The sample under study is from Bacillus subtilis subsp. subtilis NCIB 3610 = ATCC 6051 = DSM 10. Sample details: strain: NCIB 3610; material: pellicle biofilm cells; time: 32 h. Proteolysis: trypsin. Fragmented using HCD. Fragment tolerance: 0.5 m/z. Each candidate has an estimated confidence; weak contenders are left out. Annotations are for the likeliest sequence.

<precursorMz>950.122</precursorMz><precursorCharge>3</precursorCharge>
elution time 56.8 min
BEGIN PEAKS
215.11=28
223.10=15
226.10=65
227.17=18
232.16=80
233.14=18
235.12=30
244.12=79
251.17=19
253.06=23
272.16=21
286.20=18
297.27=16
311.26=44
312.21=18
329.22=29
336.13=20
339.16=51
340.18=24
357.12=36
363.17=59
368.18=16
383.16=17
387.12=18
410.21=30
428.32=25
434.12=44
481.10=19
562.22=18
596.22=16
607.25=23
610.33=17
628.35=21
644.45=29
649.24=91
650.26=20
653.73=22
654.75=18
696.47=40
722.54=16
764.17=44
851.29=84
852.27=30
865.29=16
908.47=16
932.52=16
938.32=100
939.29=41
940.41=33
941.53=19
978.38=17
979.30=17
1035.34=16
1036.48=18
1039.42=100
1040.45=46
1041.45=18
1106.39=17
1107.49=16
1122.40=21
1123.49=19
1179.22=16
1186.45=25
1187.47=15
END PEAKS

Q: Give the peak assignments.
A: 232.16 y2 +GR, 363.17 y3 +M, 434.12 y4 +A, 562.22 y5 +Q, 649.24 y6 +S, 764.17 y7 +D, 851.29 y8 +S, 938.32 y9 +S, 1039.42 y10 +T, 1186.45 y11 +M[+15.9949], 244.12 b3 +AAT, 357.12 b4 +I, 428.32 b5 +A, 628.35 b7 +AE, 1106.39 b11, 696.47 b14²⁺ +DIG, 215.11 y2-NH3, 226.10 b3-H2O, 339.16 b4-H2O, 410.21 b5-H2O, 610.33 b7-H2O, 329.22 a4, 650.26 y6 13C, 852.27 y8 13C, 939.29 y9 13C, 1040.45 y10 13C, 1187.47 y11 13C

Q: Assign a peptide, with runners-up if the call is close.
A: {"AATIAAEDILHDIGAISM[+15.9949]TSSDSQAMGR": 0.99}

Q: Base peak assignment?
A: The peak at m/z 1039.42 is the ion y10, which here means the last 10 residues (TSSDSQAMGR), charge 1+.

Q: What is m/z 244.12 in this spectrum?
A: m/z 244.12 is b3: the first 3 residues (AAT), charge 1+.

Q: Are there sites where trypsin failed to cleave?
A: Count: 0.

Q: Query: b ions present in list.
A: b3, b4, b5, b7, b11 and b14.